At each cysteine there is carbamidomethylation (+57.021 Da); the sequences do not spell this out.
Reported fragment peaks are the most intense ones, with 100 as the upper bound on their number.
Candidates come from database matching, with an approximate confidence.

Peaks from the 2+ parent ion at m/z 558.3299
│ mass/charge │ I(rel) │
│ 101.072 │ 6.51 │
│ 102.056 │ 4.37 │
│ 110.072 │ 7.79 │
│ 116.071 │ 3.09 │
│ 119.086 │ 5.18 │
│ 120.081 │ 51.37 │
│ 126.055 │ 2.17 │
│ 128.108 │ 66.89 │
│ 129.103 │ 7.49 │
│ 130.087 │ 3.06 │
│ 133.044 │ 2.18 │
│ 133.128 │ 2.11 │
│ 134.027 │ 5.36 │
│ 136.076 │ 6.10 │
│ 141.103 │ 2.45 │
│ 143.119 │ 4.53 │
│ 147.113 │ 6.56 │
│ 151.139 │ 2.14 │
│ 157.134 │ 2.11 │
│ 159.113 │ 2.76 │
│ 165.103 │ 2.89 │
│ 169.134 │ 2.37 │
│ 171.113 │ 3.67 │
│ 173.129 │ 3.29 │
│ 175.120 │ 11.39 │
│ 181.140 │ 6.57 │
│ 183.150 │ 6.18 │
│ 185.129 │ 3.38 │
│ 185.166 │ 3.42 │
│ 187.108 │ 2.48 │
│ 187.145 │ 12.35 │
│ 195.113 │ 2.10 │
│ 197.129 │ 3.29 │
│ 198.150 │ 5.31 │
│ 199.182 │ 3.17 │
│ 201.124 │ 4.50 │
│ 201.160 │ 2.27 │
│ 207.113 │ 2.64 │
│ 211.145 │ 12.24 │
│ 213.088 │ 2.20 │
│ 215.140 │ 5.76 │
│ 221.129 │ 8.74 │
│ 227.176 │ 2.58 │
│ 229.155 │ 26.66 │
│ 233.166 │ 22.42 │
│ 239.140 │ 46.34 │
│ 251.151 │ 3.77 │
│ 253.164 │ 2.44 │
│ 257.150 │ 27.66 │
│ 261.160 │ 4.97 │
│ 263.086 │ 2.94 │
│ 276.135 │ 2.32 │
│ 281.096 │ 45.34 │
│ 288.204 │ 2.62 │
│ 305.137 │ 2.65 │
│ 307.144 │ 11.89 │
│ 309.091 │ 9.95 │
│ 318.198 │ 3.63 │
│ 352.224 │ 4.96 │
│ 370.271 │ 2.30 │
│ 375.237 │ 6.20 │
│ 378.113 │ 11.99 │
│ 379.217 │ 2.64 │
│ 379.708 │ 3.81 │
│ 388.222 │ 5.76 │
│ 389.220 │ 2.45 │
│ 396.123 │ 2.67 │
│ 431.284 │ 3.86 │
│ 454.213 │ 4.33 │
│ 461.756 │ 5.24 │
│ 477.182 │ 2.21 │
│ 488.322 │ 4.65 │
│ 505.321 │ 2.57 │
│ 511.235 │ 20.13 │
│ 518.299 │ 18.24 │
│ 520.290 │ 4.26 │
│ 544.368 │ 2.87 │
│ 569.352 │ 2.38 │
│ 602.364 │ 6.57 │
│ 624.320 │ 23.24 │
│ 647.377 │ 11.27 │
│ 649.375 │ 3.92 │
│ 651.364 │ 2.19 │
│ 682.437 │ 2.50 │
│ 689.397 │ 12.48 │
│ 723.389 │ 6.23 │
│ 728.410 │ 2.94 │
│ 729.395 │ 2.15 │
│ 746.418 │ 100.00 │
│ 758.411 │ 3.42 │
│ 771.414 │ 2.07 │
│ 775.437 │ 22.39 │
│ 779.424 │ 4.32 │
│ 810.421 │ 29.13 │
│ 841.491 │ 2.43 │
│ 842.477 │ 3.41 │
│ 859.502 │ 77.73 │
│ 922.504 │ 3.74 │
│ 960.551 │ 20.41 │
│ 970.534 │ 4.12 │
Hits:
* [+42.0106]-LTIGSNLSIR [confident]
Mods: acetylation on the N-terminus | Calculated mass: 1114.6346 Da | Precursor mass error: +9.5 ppm | Explained intensity: 47% | Source protein: X-ray repair cross-complementing protein 5 (XRCC5, P13010) | Protein's organism: Homo sapiens | Observed mass: 1114.645 Da | Residues the ladder does not order: none
Assignments: {"y7": 746.418, "y8": 859.502, "a1": 128.108, "b2-18": 239.140, "b2": 257.150, "a2": 229.155, "y9": 960.551, "y6": 689.397, "internal TI-28": 187.145, "y1": 175.120, "y5": 602.364, "y3": 375.237, "internal TI": 215.140, "b3-18": 352.224, "y4": 488.322, "internal IG-28": 143.119, "internal LS": 201.124, "internal IG": 171.113, "y8-17": 842.477, "internal LS-28": 173.129, "internal TI-18": 197.129, "y7-18": 728.410, "y2": 288.204, "y8-18": 841.491, "y7-17": 729.395}

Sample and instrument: organism=Homo sapiens. Experimental condition: strain: SH-SY5Y; material: cells; genotype: tetracycline-inducible TrkA expression, induced; treatment: NGF, unstimulated control (SILAC mix); method: Q Exactive, triple SILAC labelling; extract: TrkA interactome pull-down; silac time points: 0, 5, 10 min. The proteins underwent trypsin digestion. Note that fragmentation was by HCD.